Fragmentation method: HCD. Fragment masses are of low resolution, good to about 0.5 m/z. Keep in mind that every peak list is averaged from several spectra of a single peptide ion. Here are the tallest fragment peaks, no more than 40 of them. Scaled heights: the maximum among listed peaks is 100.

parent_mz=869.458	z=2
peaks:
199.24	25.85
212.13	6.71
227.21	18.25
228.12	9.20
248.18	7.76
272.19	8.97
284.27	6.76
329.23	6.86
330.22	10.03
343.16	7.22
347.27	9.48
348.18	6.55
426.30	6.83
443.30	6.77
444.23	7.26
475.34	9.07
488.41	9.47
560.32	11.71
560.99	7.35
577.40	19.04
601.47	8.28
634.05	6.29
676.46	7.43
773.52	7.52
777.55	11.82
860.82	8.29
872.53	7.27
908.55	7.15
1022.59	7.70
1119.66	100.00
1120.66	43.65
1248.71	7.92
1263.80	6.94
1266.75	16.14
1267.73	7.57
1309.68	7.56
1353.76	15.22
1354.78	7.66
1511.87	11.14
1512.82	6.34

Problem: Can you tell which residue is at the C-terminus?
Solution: Lysine, symbol K.

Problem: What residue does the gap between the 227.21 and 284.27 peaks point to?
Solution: Between the peaks lies a gap of 57.06, matching glycine (G), for which the residue mass is 57.02.

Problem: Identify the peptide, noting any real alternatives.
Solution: LLGTSFPNMTVTEVTK
ID confidence: confident, 99%
Lower-ranked matches: none found

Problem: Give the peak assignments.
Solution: {"1119.66": "y10+", "1120.66": "y10+ iso1", "199.24": "a2+", "577.40": "y5+", "227.21": "b2+", "1266.75": "y11+", "1353.76": "y12+", "777.55": "y7+", "560.32": "y10++ or y5-NH3+", "1511.87": "y14+", "330.22": "y3-NH3+", "347.27": "y3+", "860.82": "precursor-H2O++", "601.47": "b6-H2O+", "1248.71": "y11-H2O+", "248.18": "y2+", "1022.59": "y9+", "1354.78": "y12+ iso1", "1267.73": "y11+ iso1", "676.46": "y6+", "444.23": "a5+", "908.55": "y8+", "329.23": "y3-H2O+", "284.27": "b3+", "1512.82": "y14+ iso1", "634.05": "y11++"}

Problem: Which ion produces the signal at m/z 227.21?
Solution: The ion observed at m/z 227.21 is b2+. It represents the first 2 residues (LL), charge 1+.